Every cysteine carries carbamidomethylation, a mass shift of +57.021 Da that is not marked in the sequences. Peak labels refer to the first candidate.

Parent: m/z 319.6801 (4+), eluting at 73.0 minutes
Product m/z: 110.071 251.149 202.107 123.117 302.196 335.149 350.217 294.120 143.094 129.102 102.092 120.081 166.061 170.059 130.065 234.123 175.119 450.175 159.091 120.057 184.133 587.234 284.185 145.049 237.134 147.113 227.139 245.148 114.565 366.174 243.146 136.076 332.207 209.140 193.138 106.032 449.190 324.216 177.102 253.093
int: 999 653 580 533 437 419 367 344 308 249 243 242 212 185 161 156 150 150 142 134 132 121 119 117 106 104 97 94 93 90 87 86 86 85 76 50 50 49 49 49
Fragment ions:
imm. H	110.071
y1	175.119
b2	251.149
y4(2+)	294.120
b3-H2O	332.207
y2	335.149
b3	350.217
internal-LHN[Deamidated]	366.174
y3	450.175
y4	587.234
Proposed peptide: IHVLILHN[Deamidated]CR
Confidence: confident, 99%
Alternative assignments: none
Mods: deamidation on N8
Molecular formula: C56H94N18O14S
Calculated monoisotopic mass: 1274.6918 Da
Precursor mass error: -0.4 ppm
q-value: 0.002
Protein's organism: Mus musculus
Measured neutral mass: 1274.691 Da
Order not fixed by the main ion series: I1-H2

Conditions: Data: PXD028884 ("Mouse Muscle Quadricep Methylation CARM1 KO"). Origin (species): Mus musculus. The proteins were cleaved with trypsin. Acquired on Q Exactive HF with HCD.